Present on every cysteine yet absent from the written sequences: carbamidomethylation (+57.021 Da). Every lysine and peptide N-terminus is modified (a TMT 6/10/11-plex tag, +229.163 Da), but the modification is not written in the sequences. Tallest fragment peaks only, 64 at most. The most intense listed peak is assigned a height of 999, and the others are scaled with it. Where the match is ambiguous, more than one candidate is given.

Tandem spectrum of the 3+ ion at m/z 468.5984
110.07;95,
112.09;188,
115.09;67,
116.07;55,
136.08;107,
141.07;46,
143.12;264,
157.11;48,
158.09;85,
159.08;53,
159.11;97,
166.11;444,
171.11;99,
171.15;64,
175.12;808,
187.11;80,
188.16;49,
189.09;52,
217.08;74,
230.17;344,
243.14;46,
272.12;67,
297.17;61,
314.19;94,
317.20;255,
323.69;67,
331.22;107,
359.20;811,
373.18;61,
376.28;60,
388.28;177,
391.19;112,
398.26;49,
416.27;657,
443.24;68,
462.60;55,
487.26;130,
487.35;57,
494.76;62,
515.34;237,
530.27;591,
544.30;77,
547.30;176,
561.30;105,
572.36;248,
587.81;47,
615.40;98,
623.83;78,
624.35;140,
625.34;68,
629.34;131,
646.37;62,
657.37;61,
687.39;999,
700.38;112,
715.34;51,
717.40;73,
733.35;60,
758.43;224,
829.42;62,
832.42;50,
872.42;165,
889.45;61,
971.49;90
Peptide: SVVGDAVSERR - very strong
Modifications: only the fixed ones
Calculated mass: 1402.7731 Da
Intensity explained: 83%
Species: Drosophila melanogaster
Identified fragments:
110.07;95 <unassigned>,
112.09;188 <R-17 immonium>,
115.09;67 <unassigned>,
116.07;55 <unassigned>,
136.08;107 <unassigned>,
141.07;46 <unassigned>,
143.12;264 <internal-AV-28>,
157.11;48 <y1-18>,
158.09;85 <y1-17>,
159.08;53 <unassigned>,
159.11;97 <internal-VS-28>,
166.11;444 <y2^2+>,
171.11;99 <internal-AV>,
171.15;64 <unassigned>,
175.12;808 <y1>,
187.11;80 <internal-VS>,
188.16;49 <unassigned>,
189.09;52 <internal-SE-28>,
217.08;74 <internal-SE>,
230.17;344 <tag ion>,
243.14;46 <unassigned>,
272.12;67 <internal-VGD>,
297.17;61 <unassigned>,
314.19;94 <y2-17>,
317.20;255 <b1>,
323.69;67 <y5^2+>,
331.22;107 <y2>,
359.20;811 <y6^2+>,
373.18;61 <internal-SER>,
376.28;60 <unassigned>,
388.28;177 <a2>,
391.19;112 <unassigned>,
398.26;49 <b2-18>,
416.27;657 <b2>,
443.24;68 <y3-17>,
462.60;55 <prec-18^3+>,
487.26;130 <unassigned>,
487.35;57 <a3>,
494.76;62 <y9^2+>,
515.34;237 <b3>,
530.27;591 <y4-17>,
544.30;77 <y10^2+>,
547.30;176 <y4>,
561.30;105 <unassigned>,
572.36;248 <b4>,
587.81;47 <unassigned>,
615.40;98 <unassigned>,
623.83;78 <unassigned>,
624.35;140 <unassigned>,
625.34;68 <unassigned>,
629.34;131 <y5-17>,
646.37;62 <y5>,
657.37;61 <unassigned>,
687.39;999 <b5>,
700.38;112 <y6-17>,
715.34;51 <unassigned>,
717.40;73 <y6>,
733.35;60 <unassigned>,
758.43;224 <b6>,
829.42;62 <unassigned>,
832.42;50 <y7>,
872.42;165 <y8-17>,
889.45;61 <y8>,
971.49;90 <y9-17>

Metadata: Sample from Drosophila melanogaster. Conditions of this sample: extract: iPOND streptavidin pull-down of EdU-labelled nascent chromatin; multiplexed conditions: EdU pulse and thymidine chase replicates. The digest was prepared with trypsin. Peptide fragmentation: HCD.